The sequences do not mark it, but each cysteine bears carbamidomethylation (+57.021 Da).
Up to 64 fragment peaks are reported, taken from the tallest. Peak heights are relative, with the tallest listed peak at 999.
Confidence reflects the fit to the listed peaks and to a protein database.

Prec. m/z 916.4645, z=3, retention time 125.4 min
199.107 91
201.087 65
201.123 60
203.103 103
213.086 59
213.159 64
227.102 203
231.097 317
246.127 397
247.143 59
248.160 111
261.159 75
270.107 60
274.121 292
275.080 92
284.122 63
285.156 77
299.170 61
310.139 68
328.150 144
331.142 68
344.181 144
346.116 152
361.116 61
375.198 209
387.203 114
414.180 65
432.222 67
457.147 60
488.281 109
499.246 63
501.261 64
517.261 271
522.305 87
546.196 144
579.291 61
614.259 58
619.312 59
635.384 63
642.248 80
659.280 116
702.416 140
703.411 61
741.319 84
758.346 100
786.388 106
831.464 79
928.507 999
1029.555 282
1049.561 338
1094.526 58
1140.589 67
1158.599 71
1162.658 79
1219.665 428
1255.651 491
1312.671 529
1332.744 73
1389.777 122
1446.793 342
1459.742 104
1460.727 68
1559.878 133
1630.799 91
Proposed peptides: {"AECNALVVFLGNFGPETPETLIAER": "almost certain, 99%"}
Modified residues: only the fixed ones; Calculated monoisotopic mass: 2746.3636 Da; Explained intensity: 60%; Bond coverage: 15 of 24; Precursor neutral mass: 2746.372 Da
Identified fragments: 199.107 int. TP, 201.087 b2, 203.103 int. ET-CO, 213.086 int. ET-H2O, 213.159 int. LV, 227.102 int. PE, 231.097 int. ET, 247.143 int. VF, 261.159 int. FL, 275.080 int. CN, 284.122 int. GPE, 285.156 int. LGN, 299.170 int. NAL, 310.139 int. PET-H2O, 328.150 int. PET, 344.181 int. ETL, 346.116 int. CNA, 361.116 b3, 375.198 y3, 432.222 int. FLGN, 457.147 b4-H2O, 488.281 y4, 546.196 b5, 642.248 b6-NH3, 659.280 b6, 702.416 y6, 741.319 b7-NH3, 758.346 b7, 928.507 y8, 1029.555 y9, 1140.589 y10-H2O, 1158.599 y10, 1255.651 y11, 1312.671 y12, 1459.742 y13, 1630.799 y15

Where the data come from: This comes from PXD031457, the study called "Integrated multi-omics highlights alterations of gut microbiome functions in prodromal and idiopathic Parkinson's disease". Recorded for this sample: organism: human gut metagenome; material: feces. The peptides come from proteins digested with trypsin. The measurements were made on Q Exactive HF.